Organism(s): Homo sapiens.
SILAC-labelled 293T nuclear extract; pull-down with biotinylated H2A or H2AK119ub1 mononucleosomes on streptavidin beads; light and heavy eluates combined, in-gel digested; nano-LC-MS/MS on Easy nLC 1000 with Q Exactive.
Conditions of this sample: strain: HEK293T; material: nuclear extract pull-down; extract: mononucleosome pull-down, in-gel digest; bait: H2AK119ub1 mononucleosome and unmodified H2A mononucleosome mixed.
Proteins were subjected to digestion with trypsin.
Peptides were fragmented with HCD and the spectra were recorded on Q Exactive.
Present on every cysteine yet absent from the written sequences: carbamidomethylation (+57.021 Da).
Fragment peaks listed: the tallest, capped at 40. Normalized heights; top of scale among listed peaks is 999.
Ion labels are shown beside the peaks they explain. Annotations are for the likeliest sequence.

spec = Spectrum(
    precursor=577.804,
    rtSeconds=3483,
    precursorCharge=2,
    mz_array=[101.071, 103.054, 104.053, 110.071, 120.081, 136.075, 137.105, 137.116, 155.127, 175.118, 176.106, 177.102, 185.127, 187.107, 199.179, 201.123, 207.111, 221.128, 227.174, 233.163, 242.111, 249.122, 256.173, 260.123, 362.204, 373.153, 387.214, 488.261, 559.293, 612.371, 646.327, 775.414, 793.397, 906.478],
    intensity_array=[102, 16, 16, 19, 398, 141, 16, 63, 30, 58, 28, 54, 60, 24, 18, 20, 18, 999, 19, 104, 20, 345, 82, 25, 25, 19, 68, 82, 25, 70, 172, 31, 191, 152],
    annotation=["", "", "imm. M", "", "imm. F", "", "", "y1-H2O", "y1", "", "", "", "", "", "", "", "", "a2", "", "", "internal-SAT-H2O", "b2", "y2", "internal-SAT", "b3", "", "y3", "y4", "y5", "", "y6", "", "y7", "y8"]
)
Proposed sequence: TFLFSATMTK(+8), 99%
Molecular formula: C47[13C]6H83N9[15N]2O15S; Calculated mass: 1153.5933 Da; Bond coverage: 8 of 9; Measured neutral mass: 1153.593 Da; Residues the ladder does not order: T1-F2